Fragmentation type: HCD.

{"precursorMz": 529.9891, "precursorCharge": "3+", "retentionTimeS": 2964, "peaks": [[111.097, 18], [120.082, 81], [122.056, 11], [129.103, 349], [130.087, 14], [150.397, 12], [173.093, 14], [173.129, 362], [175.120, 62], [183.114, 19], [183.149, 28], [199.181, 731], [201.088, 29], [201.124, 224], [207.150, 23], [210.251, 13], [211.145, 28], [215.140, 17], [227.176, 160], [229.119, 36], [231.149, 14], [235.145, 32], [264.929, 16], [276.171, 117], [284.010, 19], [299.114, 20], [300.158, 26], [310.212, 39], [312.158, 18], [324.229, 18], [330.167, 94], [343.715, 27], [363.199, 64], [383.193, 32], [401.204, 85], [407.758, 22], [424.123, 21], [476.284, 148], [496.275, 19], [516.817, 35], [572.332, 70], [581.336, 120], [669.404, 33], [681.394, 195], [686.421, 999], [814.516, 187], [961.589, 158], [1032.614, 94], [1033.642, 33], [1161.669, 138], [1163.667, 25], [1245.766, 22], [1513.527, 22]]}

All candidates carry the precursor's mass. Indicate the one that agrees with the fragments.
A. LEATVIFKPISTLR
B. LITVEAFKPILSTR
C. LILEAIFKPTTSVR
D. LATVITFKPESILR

B, peptide LITVEAFKPILSTR. Matches (b and y ions) = 7 for A, 15 for B, 3 for C and 1 for D.

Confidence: confident, 99%
Assignments:
- 175.12: y1
- 276.17: y2
- 363.20: y3
- 476.28: y4
- 686.42: y6
- 343.72: y6(2+)
- 814.52: y7
- 407.76: y7(2+)
- 961.59: y8
- 1032.61: y9
- 516.82: y9(2+)
- 1161.67: y10
- 581.34: y10(2+)
- 681.39: y12(2+)
- 227.18: b2
- 310.21: b3-H2O
- 199.18: a2
- 173.09: int. EA-CO
- 173.13: int. TV-CO
- 183.11: int. TV-H2O
- 183.15: int. PI-CO
- 201.09: int. EA
- 201.12: int. TV
- 211.15: int. PI
- 215.14: int. IT
- 229.12: int. VE
- 300.16: int. VEA
- 312.16: int. TVE-H2O
- 324.23: int. PIL
- 330.17: int. TVE
- 401.20: int. TVEA
- 120.08: immonium F